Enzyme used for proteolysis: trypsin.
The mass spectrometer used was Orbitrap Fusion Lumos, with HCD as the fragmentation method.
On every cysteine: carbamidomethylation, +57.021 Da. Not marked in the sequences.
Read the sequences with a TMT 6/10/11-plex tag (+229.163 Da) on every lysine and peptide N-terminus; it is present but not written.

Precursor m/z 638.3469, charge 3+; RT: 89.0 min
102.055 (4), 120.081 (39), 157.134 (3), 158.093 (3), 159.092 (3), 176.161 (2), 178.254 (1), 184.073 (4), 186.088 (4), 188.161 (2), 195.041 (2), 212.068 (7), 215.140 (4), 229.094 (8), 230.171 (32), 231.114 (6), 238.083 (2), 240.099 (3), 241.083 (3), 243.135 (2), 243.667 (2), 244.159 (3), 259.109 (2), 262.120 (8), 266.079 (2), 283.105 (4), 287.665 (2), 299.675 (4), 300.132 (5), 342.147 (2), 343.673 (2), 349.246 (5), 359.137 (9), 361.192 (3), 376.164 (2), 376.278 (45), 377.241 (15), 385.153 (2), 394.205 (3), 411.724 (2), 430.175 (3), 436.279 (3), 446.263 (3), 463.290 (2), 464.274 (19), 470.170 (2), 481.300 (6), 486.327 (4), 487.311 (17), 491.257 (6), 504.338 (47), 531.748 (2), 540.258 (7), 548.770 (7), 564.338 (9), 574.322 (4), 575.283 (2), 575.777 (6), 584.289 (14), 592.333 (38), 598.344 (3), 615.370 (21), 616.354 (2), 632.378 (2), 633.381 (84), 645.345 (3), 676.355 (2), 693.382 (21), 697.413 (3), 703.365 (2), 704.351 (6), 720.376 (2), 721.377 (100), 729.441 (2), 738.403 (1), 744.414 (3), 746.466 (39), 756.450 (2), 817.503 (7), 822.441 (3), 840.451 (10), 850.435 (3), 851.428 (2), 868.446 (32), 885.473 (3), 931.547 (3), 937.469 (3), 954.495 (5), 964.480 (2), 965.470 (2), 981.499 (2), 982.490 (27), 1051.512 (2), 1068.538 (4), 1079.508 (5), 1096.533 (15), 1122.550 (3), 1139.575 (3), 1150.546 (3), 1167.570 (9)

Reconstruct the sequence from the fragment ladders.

Precursor record: m/z 638.3469 | charge 3+ | neutral mass 1912.019 Da.

y ions in order from the C-terminus, measured from water plus a proton (19.018):
y1 376.278: +357.260 = K(+229.16)
y2 504.338: +128.060 = Q
y3 633.381: +129.043 = E
y4 746.466: +113.085 = L/I
y5 817.503: +71.037 = A
y6 931.547: +114.044 = N
The gap from the last y ion to the whole peptide (MH+) is 981.48, which corresponds to residues not identified by this step

Stepping through the b ions from the N-terminus, beginning from a proton (1.007):
b1 377.241: +376.234 = F with the terminal +229.16
b2 464.274: +87.033 = S
b3 592.333: +128.059 = Q
b4 721.377: +129.044 = E
b5 868.446: +147.069 = F
b6 982.490: +114.044 = N
b7 1096.533: +114.043 = N
b8 1167.570: +71.037 = A

Result: FSQEFNNAIEQK, 1912.010 Da (calculated). Telling L from I takes more than these masses.

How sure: 0.99
Labelled peaks: imm(E) = 102.055 | imm(F) = 120.081 | internal NA-CO = 158.093 | internal NA = 186.088 | internal IE-CO = 215.140 | internal NN = 229.094 | tag ion = 230.171 | internal IE = 243.135 | y2-NH3++ = 244.159 | internal FN = 262.120 | internal NNA = 300.132 | a1 = 349.246 | internal FNN = 376.164 | y1 = 376.278 | b1 = 377.241 | a2 = 436.279 | b2-H2O = 446.263 | b2 = 464.274 | y2-H2O = 486.327 | y2-NH3 = 487.311 | y2 = 504.338 | a3 = 564.338 | b3-H2O = 574.322 | b3 = 592.333 | y3-H2O = 615.370 | y3-NH3 = 616.354 | y3 = 633.381 | a4 = 693.382 | b4-H2O = 703.365 | b4-NH3 = 704.351 | b4 = 721.377 | y4-NH3 = 729.441 | y4 = 746.466 | y5 = 817.503 | a5 = 840.451 | b5-H2O = 850.435 | b5 = 868.446 | y6 = 931.547 | a6 = 954.495 | b6-H2O = 964.480 | b6-NH3 = 965.470 | b6 = 982.490 | a7 = 1068.538 | b7-NH3 = 1079.508 | b7 = 1096.533 | a8 = 1139.575 | b8-NH3 = 1150.546 | b8 = 1167.570